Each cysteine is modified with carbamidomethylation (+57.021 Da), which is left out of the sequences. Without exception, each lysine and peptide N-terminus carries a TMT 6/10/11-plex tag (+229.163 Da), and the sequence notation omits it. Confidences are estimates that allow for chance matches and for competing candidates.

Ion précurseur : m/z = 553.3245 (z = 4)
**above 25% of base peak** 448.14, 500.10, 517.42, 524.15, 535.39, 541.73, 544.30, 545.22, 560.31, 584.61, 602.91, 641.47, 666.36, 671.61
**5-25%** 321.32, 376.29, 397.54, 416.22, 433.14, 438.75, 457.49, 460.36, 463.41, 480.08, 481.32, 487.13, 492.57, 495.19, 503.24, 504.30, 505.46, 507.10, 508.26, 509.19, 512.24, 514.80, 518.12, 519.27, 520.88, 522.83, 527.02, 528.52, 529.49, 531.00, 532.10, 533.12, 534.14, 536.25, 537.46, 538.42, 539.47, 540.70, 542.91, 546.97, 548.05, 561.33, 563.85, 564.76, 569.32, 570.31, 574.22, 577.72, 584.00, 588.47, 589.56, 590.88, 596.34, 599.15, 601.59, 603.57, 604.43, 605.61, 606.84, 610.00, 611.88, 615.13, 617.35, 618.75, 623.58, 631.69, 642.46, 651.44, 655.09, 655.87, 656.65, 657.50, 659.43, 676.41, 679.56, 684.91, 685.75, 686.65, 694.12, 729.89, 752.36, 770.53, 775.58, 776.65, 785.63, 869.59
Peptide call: KIEEVFHVEPQLQR (almost certain)
Modified residues: only the fixed ones | Calculated monoisotopic mass: 2209.2625 Da | Error: +2.9 ppm | Intensity explained: 31% | Source protein: E3 ubiquitin-protein ligase UHRF1 (Uhrf1, Q8VDF2) | Order not fixed by the main ion series: K1-V5, L12-R14
Marked peaks:
ion	m/z
y3 +LQR	416.22
y4 +Q	544.30
y5 +P	641.47
y6 +E	770.53
y7 +V	869.59
b5²⁺	529.49
b6²⁺ +F	602.91
b7²⁺ +H	671.61
b7³⁺	448.14
b9²⁺ +VE	785.63
b9³⁺	524.15
y5 M+1	642.46

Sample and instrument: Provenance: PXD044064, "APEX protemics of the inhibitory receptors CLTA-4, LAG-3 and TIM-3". The sample originates from Mus musculus. Sample details: strain: CL4 TCR transgenic BALB/c; material: CD8+ cytotoxic T cells; medium: IL-2 medium; extract: streptavidin pull-down of APEX2 biotinylated proteins. Digested with trypsin. Instrument and fragmentation method: Orbitrap Fusion, CID. The fragment scans are low resolution (about ±0.5 m/z).